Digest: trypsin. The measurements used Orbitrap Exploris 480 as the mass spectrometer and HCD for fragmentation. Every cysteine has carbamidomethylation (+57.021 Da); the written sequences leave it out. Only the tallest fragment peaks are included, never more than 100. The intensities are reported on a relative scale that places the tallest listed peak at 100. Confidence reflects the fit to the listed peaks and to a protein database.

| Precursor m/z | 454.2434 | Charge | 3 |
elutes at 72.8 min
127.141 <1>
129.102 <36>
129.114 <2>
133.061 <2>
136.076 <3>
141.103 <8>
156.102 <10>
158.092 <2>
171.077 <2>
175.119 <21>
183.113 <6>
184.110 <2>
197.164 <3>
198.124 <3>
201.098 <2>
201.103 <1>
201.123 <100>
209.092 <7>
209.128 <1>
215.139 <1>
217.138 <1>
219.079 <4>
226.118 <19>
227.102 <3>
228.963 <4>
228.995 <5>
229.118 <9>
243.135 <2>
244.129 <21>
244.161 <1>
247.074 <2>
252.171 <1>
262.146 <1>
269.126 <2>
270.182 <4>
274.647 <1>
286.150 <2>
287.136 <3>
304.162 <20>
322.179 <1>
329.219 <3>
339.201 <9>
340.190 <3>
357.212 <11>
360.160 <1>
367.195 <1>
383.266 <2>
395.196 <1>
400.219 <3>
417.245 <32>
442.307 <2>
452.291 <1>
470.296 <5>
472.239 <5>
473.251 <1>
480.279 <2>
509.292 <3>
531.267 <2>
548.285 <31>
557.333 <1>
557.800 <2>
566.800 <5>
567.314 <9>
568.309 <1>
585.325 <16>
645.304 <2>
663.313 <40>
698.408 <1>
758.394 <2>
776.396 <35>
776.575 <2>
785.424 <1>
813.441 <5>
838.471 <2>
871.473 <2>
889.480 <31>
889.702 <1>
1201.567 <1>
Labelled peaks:
y1	175.119
y2	304.162
y3	417.245
y3++	209.128
y4	548.285
y4++	274.647
y5	663.313
y6	776.396
y7	889.480
y8++	509.292
y9++	566.800
b2	229.118
b4	472.239
b5	585.325
b6	698.408
b7	813.441
y1-NH3	158.092
y2-H2O	286.150
y2-NH3	287.136
y3-NH3	400.219
y5-H2O	645.304
y7-H2O	871.473
y9-H2O++	557.800
b5-H2O	567.314
a2	201.123
a5	557.333
int(LE-CO)	215.139
int(DM-CO)	219.079
int(LE)	243.135
int(DK)	244.129
int(DM)	247.074
int(IDK)	357.212
int(LDM)	360.160
int(IDKL)	470.296
immonium R	129.114
Call: DIDKLLDMLER (99%)
Molecular formula: C58H101N15O20S
Bonds covered: 9 of 10
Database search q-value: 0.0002
Measured neutral mass: 1359.708 Da
Order not shown by the fragments: D1-I2